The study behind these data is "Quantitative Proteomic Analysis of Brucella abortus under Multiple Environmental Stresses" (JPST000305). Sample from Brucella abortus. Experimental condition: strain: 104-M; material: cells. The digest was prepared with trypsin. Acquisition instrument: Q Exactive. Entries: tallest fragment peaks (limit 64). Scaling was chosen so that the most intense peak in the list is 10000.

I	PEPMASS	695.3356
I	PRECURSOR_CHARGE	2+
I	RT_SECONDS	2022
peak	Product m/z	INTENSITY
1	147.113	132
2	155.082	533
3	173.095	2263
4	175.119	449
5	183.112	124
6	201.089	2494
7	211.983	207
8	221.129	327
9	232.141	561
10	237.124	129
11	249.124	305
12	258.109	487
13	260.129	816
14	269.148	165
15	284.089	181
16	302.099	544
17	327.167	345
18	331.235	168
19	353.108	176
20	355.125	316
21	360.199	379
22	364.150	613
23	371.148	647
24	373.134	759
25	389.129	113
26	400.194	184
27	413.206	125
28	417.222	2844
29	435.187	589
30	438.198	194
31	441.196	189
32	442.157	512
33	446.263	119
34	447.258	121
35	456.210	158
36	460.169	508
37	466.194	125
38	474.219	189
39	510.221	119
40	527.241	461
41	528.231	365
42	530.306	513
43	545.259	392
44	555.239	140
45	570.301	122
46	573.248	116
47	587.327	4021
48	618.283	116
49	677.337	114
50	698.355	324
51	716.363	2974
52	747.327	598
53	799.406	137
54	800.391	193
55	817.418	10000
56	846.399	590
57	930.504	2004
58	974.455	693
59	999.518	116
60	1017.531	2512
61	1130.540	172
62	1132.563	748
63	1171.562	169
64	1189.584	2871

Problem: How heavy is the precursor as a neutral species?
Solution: M = (m/z − 1.00728) × 2 = 1388.657 Da.

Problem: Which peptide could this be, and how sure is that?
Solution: AEGDSITEGIGQGR
Match confidence: confident, 99%

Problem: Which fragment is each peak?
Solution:
* 817.418 = y8
* 587.327 = y6
* 716.363 = y7
* 1189.584 = y12
* 417.222 = y4
* 1017.531 = y10
* 201.089 = b2
* 173.095 = a2
* 930.504 = y9
* 373.134 = b4
* 1132.563 = y11
* 232.141 = y2
* 302.099 = int EGD
* 530.306 = y5
* 442.157 = b5-H2O
* 460.169 = b5
* 258.109 = b3
* 175.119 = y1
* 545.259 = a6
* 360.199 = y3
* 698.355 = y7-H2O
* 355.125 = b4-H2O
* 800.391 = y8-NH3
* 400.194 = y4-NH3
* 284.089 = int EGD-H2O
* 1171.562 = y12-H2O
* 555.239 = b6-H2O
* 799.406 = y8-H2O
* 570.301 = y6-NH3
* 999.518 = y10-H2O
* 573.248 = b6
* 389.129 = int EGDS

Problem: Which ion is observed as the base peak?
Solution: Ion y8 is the peak at m/z 817.418: the last 8 residues (TEGIGQGR), charge 1+.

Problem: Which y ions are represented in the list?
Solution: y1, y2, y3, y4, y5, y6, y7, y8, y9, y10, y11 and y12.

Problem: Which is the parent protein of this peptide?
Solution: Cysteine synthase (BruAb1_1058, Q57D78), residues 225 to 238.

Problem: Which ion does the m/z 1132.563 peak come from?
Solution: The peak at m/z 1132.563 is y11: the last 11 residues (DSITEGIGQGR), charge 1+.